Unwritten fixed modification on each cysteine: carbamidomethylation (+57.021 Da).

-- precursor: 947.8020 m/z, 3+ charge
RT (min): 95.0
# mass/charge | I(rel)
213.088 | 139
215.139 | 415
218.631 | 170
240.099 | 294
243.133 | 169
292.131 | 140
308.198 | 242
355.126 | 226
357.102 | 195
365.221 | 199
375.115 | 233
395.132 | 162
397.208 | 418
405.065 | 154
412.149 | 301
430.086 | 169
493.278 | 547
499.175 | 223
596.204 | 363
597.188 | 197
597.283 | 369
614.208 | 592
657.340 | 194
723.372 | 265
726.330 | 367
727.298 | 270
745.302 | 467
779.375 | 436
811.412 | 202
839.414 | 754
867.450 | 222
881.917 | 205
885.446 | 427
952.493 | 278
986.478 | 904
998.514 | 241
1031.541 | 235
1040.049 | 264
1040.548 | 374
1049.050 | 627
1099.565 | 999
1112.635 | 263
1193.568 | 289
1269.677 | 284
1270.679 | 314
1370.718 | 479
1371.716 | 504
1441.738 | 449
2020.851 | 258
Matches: {"EQDGSDLPPLGQYATGILFLEAESYK": "highly likely"}
Elemental formula: C128H193N29O44 | Monoisotopic mass: 2840.3756 Da | Mass error: +3.0 ppm | Backbone bonds with an ion: 9 of 25 | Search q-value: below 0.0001
Matched peaks: 215.139 (int LE-CO), 240.099 (b2-H2O), 243.133 (int LE), 292.131 (int QY), 308.198 (int LPP), 355.126 (b3-H2O), 365.221 (int PPLG), 375.115 (int DGSD), 397.208 (y3), 412.149 (b4-H2O), 493.278 (int PPLGQ), 499.175 (b5-H2O), 597.283 (y5), 614.208 (b6-H2O), 726.330 (y6), 745.302 (b7), 839.414 (y7), 986.478 (y8), 1040.049 (y19-H2O²⁺), 1040.548 (y19-H2O²⁺ iso1), 1049.050 (y19²⁺), 1099.565 (y9), 1269.677 (y11), 1270.679 (y11 iso1), 1370.718 (y12), 1371.716 (y12 iso1)

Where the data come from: Digestion of the proteins employed trypsin. Dissociation method: HCD.